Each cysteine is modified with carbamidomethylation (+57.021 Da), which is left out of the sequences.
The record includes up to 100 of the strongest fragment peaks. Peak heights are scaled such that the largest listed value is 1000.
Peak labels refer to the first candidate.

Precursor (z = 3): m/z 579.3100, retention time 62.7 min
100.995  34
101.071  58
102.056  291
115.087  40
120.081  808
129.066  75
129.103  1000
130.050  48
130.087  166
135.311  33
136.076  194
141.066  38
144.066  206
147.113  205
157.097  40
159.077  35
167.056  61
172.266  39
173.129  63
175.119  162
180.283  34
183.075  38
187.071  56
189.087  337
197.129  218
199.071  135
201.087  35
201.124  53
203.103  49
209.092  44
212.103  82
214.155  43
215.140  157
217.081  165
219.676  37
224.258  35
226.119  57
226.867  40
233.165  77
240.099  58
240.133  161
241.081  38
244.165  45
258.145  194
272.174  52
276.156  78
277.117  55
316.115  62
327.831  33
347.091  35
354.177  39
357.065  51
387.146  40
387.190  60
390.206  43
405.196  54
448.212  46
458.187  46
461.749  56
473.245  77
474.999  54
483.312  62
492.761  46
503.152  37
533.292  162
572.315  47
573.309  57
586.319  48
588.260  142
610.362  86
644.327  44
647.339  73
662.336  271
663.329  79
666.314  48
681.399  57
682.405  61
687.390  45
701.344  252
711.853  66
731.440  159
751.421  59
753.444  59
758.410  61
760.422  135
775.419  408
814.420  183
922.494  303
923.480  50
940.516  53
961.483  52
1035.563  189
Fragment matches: {"147.113": "y(1) +K", "276.156": "y(2) +E", "405.196": "y(3) +E", "203.103": "y(3)^2+", "533.292": "y(4) +K", "662.336": "y(5) +E", "775.419": "y(6) +L", "922.494": "y(7) +F", "461.749": "y(7)^2+", "1035.563": "y(8) +L", "760.422": "y(12)^2+", "217.081": "b(2) +DT", "588.260": "b(5) +ENK", "701.344": "b(6) +I", "814.420": "b(7) +L", "961.483": "b(8) +F", "129.103": "y(1)-H2O", "130.087": "y(1)-NH3", "258.145": "y(2)-H2O", "387.190": "y(3)-H2O", "644.327": "y(5)-H2O", "687.390": "y(11)-NH3^2+", "751.421": "y(12)-H2O^2+", "199.071": "b(2)-H2O", "189.087": "a(2)", "573.309": "prec-H2O^3+", "102.056": "Imm-E", "120.081": "Imm-F"}
Peptide candidates:
1. DTENKILFLEKEEK	very high, 99%
Molecular formula: C77H126N18O27 | Monoisotopic mass: 1734.9040 Da | Bonds covered: 10 of 13 | Protein: Amyloid beta A4 precursor protein-binding family B member 1-interacting protein (APBB1IP, Q7Z5R6) | Measured neutral mass: 1734.908 Da | Residues the ladder does not order: D1-T2, E3-K5

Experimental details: The sample under study is from Homo sapiens. Conditions of this sample: material: peripheral blood mononuclear cells; treatment: inflammatory stimulation plus dexamethasone; extract: cytoplasmic proteins. The proteins were cleaved with trypsin. Precursor fragmentation: HCD.